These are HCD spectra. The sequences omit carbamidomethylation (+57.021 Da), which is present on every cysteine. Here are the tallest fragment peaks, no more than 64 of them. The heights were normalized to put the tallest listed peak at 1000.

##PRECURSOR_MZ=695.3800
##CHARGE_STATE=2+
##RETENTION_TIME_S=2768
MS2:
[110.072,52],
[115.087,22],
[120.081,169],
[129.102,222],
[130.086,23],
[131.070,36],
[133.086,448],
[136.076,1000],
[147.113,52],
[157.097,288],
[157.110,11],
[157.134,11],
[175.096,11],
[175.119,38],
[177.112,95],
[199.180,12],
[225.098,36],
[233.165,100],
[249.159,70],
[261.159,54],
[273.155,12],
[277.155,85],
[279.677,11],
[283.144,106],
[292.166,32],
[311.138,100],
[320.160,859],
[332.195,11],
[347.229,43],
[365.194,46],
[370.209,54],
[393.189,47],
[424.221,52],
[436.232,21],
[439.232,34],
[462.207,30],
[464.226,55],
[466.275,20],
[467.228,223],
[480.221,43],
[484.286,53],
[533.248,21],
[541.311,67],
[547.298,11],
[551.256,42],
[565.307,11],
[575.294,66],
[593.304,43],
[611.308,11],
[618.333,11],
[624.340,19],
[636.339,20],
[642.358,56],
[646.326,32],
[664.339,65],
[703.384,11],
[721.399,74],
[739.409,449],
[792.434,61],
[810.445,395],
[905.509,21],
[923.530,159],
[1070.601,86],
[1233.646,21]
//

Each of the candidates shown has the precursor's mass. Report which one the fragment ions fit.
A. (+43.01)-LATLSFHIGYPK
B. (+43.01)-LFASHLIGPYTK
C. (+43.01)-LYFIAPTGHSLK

C, sequence (+43.01)-LYFIAPTGHSLK. Matched ions (b and y): 3 for A, 4 for B and 13 for C.

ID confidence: almost certain, 99%
Fragment annotation:
imm Y	136.076
b(2)	320.160
y(7)	739.409
y(8)	810.445
b(1)	157.097
b(3)	467.228
a(1)	129.102
imm F	120.081
y(9)	923.530
internal YF-CO	283.144
internal FI-CO	233.165
internal YF	311.138
y(10)	1070.601
y(7)-H2O	721.399
y(5)	541.311
y(8)-H2O	792.434
y(6)	642.358
internal FI	261.159
y(7)++	370.209
y(4)	484.286
imm H	110.072
internal YFI	424.221
y(1)	147.113
internal PTGH	393.189
y(3)	347.229
internal PTGHSL	593.304
internal PTGHS	480.221
internal HS	225.098
a(3)	439.232
a(2)	292.166
y(1)-NH3	130.086
y(4)-H2O	466.275
y(6)-H2O	624.340
internal FIA	332.195